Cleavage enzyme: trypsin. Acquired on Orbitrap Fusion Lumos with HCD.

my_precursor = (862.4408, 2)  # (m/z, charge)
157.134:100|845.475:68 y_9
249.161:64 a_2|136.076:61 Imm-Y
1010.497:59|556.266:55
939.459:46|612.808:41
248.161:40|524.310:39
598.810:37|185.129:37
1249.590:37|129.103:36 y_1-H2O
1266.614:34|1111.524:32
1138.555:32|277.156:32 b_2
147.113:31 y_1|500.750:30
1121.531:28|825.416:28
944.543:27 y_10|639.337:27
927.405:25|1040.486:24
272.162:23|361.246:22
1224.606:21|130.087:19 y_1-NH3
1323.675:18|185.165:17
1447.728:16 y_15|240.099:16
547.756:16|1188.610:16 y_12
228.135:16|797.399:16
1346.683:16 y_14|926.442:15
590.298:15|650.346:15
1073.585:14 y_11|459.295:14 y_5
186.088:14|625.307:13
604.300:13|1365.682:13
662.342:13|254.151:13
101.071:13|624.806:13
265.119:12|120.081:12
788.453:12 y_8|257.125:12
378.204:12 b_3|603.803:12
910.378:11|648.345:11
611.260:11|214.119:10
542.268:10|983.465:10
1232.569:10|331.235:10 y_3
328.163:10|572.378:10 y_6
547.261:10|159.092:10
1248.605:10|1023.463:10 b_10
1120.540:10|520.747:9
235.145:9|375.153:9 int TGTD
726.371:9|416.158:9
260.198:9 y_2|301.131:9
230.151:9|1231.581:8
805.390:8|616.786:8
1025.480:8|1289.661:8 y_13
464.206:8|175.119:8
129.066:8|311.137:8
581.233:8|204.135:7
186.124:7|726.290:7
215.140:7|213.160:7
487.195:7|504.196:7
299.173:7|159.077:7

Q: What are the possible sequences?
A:
#1 IYTGTDEVGSELGAAIK	high, 99%

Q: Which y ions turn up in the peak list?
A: y1, y2, y3, y5, y6, y8, y9, y10, y11, y12, y13, y14 and y15.

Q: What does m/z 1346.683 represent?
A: The identity of the m/z 1346.683 peak is y_14: the last 14 residues (GTDEVGSELGAAIK), charge 1+.

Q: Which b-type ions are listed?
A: b2, b3 and b10.